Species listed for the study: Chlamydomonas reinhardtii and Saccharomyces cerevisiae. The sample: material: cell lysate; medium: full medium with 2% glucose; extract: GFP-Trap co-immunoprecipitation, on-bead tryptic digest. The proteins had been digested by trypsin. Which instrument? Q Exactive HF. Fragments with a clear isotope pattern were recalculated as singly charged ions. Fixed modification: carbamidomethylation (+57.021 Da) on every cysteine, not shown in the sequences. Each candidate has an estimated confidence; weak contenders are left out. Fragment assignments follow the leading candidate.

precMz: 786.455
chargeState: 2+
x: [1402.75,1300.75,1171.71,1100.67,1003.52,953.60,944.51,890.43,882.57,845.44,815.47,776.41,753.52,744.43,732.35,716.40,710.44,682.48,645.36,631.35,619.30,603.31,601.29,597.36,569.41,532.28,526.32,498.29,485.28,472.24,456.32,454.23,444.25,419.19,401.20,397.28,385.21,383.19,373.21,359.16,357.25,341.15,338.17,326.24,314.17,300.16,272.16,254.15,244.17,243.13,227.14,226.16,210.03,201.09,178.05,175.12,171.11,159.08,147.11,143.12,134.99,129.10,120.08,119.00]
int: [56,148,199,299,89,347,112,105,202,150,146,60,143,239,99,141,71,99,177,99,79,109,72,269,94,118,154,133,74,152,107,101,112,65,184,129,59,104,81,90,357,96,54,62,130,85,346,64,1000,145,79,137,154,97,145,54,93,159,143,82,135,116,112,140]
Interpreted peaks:
244.17: y2
357.25: y3
953.60: y9
272.16: b3
1100.67: y10
882.57: y8
1171.71: y11
401.20: b4
159.08: b2
472.24: b5
1300.75: y12
243.13: int(IE)
753.52: y7
147.11: y1
226.16: y2-H2O
314.17: int(IEA)
397.28: int(ALLV)
129.10: y1-H2O
444.25: a5
120.08: imm. F
456.32: y4
890.43: b9
383.19: b4-H2O
454.23: b5-H2O
682.48: y6
201.09: int(EA)
569.41: y5
171.11: int(GI)
1003.52: b10
300.16: int(GIE)
143.12: int(GI-CO)
373.21: a4
227.14: y2-NH3
419.19: int(EAFA)
254.15: b3-H2O
326.24: int(LLV)
385.21: int(AEAL)
Assignment: TGIEAFAEALLVIPK
Conf.: 99%
Theoretical neutral mass: 1570.8970 Da
Intensity explained: 65%
Protein match: T-complex protein 1 subunit zeta (CCT6, P39079)
Protein positions: 442-456
Organism: Saccharomyces cerevisiae
Observed mass: 1570.895 Da
Residues whose order the peaks leave open: T1-G2